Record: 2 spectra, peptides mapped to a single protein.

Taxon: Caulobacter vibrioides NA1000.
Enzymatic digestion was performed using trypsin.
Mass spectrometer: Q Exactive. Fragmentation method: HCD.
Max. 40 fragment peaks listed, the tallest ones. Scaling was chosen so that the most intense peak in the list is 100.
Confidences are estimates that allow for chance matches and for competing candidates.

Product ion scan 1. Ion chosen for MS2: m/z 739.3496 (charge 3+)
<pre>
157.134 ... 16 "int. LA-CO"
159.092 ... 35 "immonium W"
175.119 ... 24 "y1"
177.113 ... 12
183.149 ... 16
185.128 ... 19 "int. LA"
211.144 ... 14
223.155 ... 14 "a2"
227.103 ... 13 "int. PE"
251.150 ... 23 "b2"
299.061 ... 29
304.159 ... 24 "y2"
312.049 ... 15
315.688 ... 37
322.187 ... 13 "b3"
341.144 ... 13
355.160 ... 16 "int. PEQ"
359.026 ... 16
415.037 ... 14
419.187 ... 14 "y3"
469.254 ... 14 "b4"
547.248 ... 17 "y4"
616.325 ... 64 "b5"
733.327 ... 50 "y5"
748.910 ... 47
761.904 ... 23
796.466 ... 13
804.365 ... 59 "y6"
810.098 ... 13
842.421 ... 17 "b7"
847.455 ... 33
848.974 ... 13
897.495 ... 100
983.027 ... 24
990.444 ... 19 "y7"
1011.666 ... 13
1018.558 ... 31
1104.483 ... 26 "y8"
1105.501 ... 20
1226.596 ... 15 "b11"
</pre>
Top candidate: HLAFFPEQAANWAWQDER
Conf.: 99%
Could also be: n/a

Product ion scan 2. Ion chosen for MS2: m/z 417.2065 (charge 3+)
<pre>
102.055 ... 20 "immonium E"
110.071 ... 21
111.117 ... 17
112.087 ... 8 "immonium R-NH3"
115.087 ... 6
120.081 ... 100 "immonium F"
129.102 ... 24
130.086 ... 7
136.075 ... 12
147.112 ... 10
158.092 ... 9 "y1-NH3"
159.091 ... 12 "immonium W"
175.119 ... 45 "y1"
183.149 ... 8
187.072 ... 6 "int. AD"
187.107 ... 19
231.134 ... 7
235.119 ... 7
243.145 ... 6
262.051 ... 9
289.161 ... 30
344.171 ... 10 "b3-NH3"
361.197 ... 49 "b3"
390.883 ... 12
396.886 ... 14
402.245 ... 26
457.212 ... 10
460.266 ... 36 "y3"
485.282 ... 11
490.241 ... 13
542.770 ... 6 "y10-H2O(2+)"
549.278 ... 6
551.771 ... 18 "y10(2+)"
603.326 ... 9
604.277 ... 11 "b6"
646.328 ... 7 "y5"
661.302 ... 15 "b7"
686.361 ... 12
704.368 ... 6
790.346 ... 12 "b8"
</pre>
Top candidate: FGRGADGEVWR
Conf.: 99%
Could also be: n/a

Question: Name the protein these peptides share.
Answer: Methyltransferase (CCNA_01246, A0A0H3C7H4).

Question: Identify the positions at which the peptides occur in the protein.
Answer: HLAFFPEQAANWAWQDER (103-120), FGRGADGEVWR (213-223).

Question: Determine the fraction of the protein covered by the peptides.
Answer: covered=29; length=303 residues; coverage=10%